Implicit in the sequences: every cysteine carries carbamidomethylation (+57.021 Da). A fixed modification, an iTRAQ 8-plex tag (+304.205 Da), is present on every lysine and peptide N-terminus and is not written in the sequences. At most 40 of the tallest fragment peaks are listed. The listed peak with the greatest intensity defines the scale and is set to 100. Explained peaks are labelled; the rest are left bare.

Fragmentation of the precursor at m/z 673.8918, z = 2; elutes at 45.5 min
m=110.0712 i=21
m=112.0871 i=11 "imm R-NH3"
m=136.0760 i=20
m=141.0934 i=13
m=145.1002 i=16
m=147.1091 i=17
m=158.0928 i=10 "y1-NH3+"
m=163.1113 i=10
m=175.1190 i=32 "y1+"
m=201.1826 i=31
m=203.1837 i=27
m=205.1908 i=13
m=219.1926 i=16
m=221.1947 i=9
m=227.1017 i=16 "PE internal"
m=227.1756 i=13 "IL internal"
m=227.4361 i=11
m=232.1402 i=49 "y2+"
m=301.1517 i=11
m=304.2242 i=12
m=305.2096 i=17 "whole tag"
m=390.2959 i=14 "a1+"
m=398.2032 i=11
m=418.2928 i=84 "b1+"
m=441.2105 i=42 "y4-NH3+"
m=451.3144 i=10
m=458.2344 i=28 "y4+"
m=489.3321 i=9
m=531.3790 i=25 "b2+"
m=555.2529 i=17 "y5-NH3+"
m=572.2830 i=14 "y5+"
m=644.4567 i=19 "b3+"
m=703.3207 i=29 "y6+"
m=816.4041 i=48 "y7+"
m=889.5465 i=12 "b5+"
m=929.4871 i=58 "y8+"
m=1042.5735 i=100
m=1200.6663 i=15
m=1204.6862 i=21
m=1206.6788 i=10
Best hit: LILMNPEGR
Probability: 0.99
PTMs: only the fixed ones; Error: -0.3 ppm; Intensity explained: 57%; Bonds covered: 7 of 8; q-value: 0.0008; Observed mass: 1345.769 Da; Order taken from the database: P6-E7

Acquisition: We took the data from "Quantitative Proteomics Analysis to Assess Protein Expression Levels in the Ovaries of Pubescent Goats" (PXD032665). Organism of origin: Capra hircus. The sample: strain: Anhui white goat; material: ovary; itraq mix: prepubertal and pubertal ovaries. Digestion of the proteins employed trypsin. The measurements were made on Q Exactive HF.